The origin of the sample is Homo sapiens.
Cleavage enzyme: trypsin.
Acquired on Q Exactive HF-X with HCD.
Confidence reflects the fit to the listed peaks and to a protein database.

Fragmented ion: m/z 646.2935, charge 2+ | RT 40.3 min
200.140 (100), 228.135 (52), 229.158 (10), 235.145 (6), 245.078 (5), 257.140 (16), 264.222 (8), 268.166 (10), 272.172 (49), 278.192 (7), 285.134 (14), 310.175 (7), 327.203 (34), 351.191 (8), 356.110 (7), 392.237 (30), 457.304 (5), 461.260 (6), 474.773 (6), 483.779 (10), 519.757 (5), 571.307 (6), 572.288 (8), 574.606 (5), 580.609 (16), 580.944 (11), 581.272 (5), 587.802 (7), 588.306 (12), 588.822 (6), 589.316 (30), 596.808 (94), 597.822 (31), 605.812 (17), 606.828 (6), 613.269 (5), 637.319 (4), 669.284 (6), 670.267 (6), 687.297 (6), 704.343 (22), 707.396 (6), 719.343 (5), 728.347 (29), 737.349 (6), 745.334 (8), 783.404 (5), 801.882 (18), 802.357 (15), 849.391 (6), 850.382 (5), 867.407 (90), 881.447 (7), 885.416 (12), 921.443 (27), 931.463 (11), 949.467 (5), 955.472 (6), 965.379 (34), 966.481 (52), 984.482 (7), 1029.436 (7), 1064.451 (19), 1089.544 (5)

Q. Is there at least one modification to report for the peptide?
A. Yes: phosphorylation on S7 and a heavy SILAC label on R10.

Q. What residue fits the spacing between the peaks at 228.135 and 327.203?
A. Taking the difference yields 99.068, in agreement with valine (V), residue mass 99.068.

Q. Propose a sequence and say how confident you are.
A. NLVYDQS[Phospho]PNR[Label:13C(6)] 99%

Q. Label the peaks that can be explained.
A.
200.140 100 a2
228.135 52 b2
229.158 10 ?
235.145 6 ?
245.078 5 ?
257.140 16 ?
264.222 8 ?
268.166 10 ?
272.172 49 ?
278.192 7 ?
285.134 14 ?
310.175 7 b3-NH3
327.203 34 b3
351.191 8 ?
356.110 7 ?
392.237 30 y3
457.304 5 ?
461.260 6 y4-H3PO4
474.773 6 ?
483.779 10 ?
519.757 5 ?
571.307 6 ?
572.288 8 ?
574.606 5 ?
580.609 16 ?
580.944 11 ?
581.272 5 ?
587.802 7 ?
588.306 12 ?
588.822 6 ?
589.316 30 y5-H3PO4
596.808 94 ?
597.822 31 ?
605.812 17 ?
606.828 6 ?
613.269 5 ?
637.319 4 ?
669.284 6 y5-H2O
670.267 6 y5-NH3
687.297 6 y5
704.343 22 y6-H3PO4
707.396 6 ?
719.343 5 ?
728.347 29 ?
737.349 6 ?
745.334 8 ?
783.404 5 ?
801.882 18 ?
802.357 15 ?
849.391 6 ?
850.382 5 ?
867.407 90 y7-H3PO4
881.447 7 ?
885.416 12 ?
921.443 27 ?
931.463 11 ?
949.467 5 ?
955.472 6 ?
965.379 34 y7
966.481 52 y8-H3PO4
984.482 7 ?
1029.436 7 ?
1064.451 19 y8
1089.544 5 ?

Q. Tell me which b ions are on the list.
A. b2 and b3.

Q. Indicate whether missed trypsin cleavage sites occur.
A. Missed sites: 0.